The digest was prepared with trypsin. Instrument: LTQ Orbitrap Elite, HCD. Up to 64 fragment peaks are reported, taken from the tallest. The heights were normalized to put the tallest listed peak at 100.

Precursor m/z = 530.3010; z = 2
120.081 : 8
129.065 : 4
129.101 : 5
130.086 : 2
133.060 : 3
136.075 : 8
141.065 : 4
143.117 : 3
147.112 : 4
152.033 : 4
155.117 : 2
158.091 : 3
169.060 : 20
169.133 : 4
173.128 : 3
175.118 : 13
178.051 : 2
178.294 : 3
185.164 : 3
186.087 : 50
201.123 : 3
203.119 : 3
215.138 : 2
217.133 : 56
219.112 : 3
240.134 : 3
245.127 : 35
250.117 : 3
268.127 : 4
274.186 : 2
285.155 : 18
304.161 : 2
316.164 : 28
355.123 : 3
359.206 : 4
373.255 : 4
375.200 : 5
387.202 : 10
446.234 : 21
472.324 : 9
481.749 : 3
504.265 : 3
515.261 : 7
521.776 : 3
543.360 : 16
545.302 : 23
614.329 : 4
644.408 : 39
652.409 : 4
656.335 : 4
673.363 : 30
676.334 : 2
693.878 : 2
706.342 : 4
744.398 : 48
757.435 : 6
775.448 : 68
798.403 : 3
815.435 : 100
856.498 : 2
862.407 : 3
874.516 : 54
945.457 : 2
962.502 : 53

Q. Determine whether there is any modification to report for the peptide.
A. No reportable modification.

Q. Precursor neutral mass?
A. 1058.587 Da, the result of (m/z minus 1.00728) times 2.

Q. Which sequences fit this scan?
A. GQVMTAVVVR, probability 99%

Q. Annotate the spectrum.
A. 158.091: a2, 169.060: b2-NH3, 175.118: y1, 186.087: b2, 268.127: b3-NH3, 274.186: y2, 285.155: b3, 373.255: y3, 472.324: y4, 543.360: y5, 644.408: y6, 757.435: y7-H2O, 775.448: y7, 856.498: y8-H2O, 874.516: y8

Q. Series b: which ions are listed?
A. b2 and b3.